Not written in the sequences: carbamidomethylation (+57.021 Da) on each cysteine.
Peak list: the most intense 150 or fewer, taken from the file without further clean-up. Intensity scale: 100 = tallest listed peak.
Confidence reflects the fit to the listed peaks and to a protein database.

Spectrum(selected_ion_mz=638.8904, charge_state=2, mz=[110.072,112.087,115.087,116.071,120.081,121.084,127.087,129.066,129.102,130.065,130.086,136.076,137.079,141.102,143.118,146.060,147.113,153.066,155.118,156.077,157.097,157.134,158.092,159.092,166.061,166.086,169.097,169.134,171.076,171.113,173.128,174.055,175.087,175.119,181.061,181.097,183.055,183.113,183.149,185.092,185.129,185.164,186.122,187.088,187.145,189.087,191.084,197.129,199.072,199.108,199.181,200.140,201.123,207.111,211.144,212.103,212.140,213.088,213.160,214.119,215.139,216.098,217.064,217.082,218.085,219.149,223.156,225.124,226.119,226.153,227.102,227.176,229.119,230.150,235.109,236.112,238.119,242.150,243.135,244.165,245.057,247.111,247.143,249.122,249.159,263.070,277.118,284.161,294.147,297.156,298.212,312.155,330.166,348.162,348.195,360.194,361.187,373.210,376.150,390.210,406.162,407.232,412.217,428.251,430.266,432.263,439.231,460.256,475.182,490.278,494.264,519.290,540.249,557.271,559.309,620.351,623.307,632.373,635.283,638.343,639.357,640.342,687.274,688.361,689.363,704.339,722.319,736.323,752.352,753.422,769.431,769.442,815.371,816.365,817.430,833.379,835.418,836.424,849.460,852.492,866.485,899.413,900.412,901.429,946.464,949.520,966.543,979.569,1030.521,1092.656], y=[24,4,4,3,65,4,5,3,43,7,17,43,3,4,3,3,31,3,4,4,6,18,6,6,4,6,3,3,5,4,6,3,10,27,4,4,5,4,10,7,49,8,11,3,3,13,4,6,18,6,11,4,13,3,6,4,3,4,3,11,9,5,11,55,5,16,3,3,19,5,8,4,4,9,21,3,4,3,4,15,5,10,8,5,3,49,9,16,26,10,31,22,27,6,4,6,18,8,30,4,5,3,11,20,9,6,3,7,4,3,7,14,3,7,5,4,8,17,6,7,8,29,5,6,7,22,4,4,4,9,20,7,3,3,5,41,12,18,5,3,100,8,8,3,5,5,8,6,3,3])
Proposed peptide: ALLLPHLAATTR
P(correct): 99%
Formula: C58H101N17O15
Monoisotopic mass: 1275.7663 Da
Precursor mass error: -0.0 ppm
Bond coverage: 7 of 11
Precursor neutral mass: 1275.766 Da
Matched peaks:
110.072: immonium H
112.087: immonium R-17
157.134: a2
158.092: y1-17
175.119: y1
185.129: b2
298.212: b3
490.278: internal-PHLAA
519.290: y5
632.373: y6
769.431: y7
849.460: y8-17
866.485: y8
979.569: y9
1092.656: y10

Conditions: The study covers Spodoptera frugiperda and Trichoplusia ni. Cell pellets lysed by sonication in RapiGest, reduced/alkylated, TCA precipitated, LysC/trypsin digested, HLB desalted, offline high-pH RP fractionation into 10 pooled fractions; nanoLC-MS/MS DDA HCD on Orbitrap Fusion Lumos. Recorded for this sample: strain: Sf21; material: cells; extract: tryptic peptides, high pH reversed-phase prefractionated; method: MaxQuant Andromeda peak list, HCD FTMS. Digestion: trypsin. The software merged each recognised isotope cluster into one peak at charge 1.